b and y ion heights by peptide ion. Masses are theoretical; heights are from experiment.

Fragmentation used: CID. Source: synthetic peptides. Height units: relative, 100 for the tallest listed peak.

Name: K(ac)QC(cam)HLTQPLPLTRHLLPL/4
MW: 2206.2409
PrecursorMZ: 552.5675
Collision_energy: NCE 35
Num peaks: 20
229.155 20 y2
230.105 2 b3^2+
342.239 1 y3
374.745 6 y6^2+
405.700 1 b6^2+
469.729 6 b7^2+
518.256 2 b8^2+
530.337 2 y9^2+
574.798 4 b9^2+
584.982 4 b14^3+
623.324 29 b10^2+
635.406 7 y11^2+
637.033 1 y16^3+
660.372 100 b16^3+
699.435 1 y12^2+
730.390 6 b12^2+
748.483 1 y6
749.959 2 y13^2+
876.970 4 b14^2+
938.451 1 b7

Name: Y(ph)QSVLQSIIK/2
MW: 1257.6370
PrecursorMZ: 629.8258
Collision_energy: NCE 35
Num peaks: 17
260.197 6 y2
372.096 55 b2
373.281 6 y3
459.128 6 b3
460.313 21 y4
508.311 2 y9^2+
558.196 6 b4
588.372 24 y5
671.280 9 b5
701.456 63 y6
799.339 10 b6
800.524 20 y7
886.371 2 b7
887.556 100 y8
999.455 5 b8
1015.615 1 y9
1112.539 11 b9

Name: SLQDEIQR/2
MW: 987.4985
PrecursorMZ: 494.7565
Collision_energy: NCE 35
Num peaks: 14
175.119 11 y1
201.123 20 b2
303.178 23 y2
329.182 9 b3
394.698 100 y6^2+
416.262 18 y3
444.209 6 b4
451.241 7 y7^2+
545.304 12 y4
573.251 7 b5
660.331 58 y5
686.336 9 b6
788.390 65 y6
814.394 9 b7

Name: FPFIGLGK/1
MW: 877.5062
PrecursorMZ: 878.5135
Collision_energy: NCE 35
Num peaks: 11
245.128 2 b2
317.218 9 y3
374.240 63 y4
392.197 14 b3
487.324 70 y5
505.281 19 b4
562.302 50 b5
634.392 63 y6
675.386 100 b6
731.445 30 y7
732.408 47 b7

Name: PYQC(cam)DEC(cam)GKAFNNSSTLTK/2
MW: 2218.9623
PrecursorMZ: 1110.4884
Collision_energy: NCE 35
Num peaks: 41
361.245 3 y3
389.182 14 b3
462.292 10 y4
549.213 19 b4
605.237 1 b10^2+
636.356 16 y6
664.240 45 b5
678.771 4 b11^2+
714.351 3 y13^2+
735.792 3 b12^2+
750.399 22 y7
778.872 3 y14^2+
792.814 4 b13^2+
793.282 21 b6
836.330 4 b14^2+
864.442 41 y8
879.846 4 b15^2+
916.401 21 y16^2+
930.370 3 b16^2+
953.313 15 b7
980.430 34 y17^2+
986.912 8 b17^2+
1010.334 11 b8
1011.511 63 y9
1037.436 15 b18^2+
1061.962 23 y18^2+
1082.548 100 y10
1138.429 53 b9
1209.466 32 b10
1210.643 27 y11
1267.664 41 y12
1356.535 40 b11
1427.695 35 y13
1470.578 17 b12
1556.737 52 y14
1584.621 16 b13
1671.653 24 b14
1758.685 6 b15
1831.795 17 y16
1859.732 7 b16
1972.816 6 b17

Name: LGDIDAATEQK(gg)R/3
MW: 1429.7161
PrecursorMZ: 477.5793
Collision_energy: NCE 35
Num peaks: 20
171.113 4 b2
175.119 2 y1
286.140 5 b3
388.206 9 y5^2+
399.224 2 b4
417.257 4 y2
423.725 4 y6^2+
459.244 14 y7^2+
514.251 3 b5
516.757 17 y8^2+
545.315 9 y3
573.299 15 y9^2+
585.288 3 b6
630.813 67 y10^2+
656.325 4 b7
659.323 100 y11^2+
674.358 5 y4
757.373 1 b8
775.406 5 y5
846.443 2 y6

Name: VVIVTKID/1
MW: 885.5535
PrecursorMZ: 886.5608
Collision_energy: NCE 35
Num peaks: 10
312.228 8 b3
375.224 3 y3
411.297 10 b4
476.271 9 y4
512.344 18 b5
575.340 5 y5
640.439 24 b6
688.424 5 y6
753.523 100 b7
787.492 3 y7